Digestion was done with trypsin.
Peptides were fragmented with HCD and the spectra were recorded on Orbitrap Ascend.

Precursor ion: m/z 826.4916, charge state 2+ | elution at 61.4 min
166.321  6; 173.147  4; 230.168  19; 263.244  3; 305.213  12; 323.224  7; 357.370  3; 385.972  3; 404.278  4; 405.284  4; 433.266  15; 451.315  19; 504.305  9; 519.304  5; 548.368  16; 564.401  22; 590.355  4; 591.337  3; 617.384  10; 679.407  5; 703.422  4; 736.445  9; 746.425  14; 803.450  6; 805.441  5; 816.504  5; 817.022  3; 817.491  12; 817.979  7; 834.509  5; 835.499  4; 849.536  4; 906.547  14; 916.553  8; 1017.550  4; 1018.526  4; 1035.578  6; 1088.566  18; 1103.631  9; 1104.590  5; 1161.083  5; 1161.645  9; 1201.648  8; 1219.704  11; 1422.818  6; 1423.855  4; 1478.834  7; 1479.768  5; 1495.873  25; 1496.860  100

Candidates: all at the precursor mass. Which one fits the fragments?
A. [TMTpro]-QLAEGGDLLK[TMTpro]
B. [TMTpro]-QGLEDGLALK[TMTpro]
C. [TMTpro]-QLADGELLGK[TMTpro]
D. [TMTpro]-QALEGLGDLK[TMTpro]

Pick D, [TMTpro]-QALEGLGDLK[TMTpro].

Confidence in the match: very strong, 99%
Fragment annotation: 305.21 whole tag; 433.27 b1+; 451.32 y1+; 504.31 b2+; 564.40 y2+; 617.38 b3+; 736.45 y4+; 746.43 b4+; 803.45 b5+; 817.49 precursor-H2O++; 817.98 precursor-NH3++; 849.54 y5+; 906.55 y6+; 916.55 b6+; 1035.58 y7+; 1088.57 b8+; 1201.65 b9+; 1219.70 y9+